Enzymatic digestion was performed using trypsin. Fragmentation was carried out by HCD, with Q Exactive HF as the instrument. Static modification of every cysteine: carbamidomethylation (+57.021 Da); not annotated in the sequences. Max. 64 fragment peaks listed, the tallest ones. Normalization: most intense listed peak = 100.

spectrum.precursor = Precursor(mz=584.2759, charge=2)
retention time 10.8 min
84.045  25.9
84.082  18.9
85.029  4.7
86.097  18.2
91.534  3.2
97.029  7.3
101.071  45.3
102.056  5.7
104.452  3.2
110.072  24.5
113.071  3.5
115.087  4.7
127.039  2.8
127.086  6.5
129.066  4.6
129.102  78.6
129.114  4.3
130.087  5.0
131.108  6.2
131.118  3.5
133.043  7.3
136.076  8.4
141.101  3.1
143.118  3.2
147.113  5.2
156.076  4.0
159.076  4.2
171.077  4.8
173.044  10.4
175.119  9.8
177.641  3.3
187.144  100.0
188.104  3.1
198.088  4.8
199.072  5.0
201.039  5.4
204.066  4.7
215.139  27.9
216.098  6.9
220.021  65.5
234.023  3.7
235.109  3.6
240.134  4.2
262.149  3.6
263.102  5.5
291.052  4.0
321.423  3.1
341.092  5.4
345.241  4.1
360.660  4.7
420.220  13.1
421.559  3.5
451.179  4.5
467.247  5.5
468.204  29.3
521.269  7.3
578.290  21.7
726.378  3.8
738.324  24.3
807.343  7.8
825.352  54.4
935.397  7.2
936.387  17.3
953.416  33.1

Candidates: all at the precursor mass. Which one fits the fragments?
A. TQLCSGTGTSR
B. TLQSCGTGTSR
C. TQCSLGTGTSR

B. Matched b and y fragment ions: 6 for A, 9 for B and 5 for C.

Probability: 99%
Peak labels:
immonium Q-NH3: 84.045
immonium L/I: 86.097
immonium Q: 101.071
immonium R: 129.114
immonium C(cam): 133.043
internal GT: 159.076
y1: 175.119
a2: 187.144
internal QS-CO: 188.104
internal QS-H2O: 198.088
b2: 215.139
internal QS: 216.098
y2: 262.149
y7-H2O^2: 360.660
y4: 420.220
y9-H2O^2: 468.204
y5: 521.269
y6: 578.290
y7: 738.324
y8-H2O: 807.343
y8: 825.352
y9-H2O: 935.397
y9-NH3: 936.387
y9: 953.416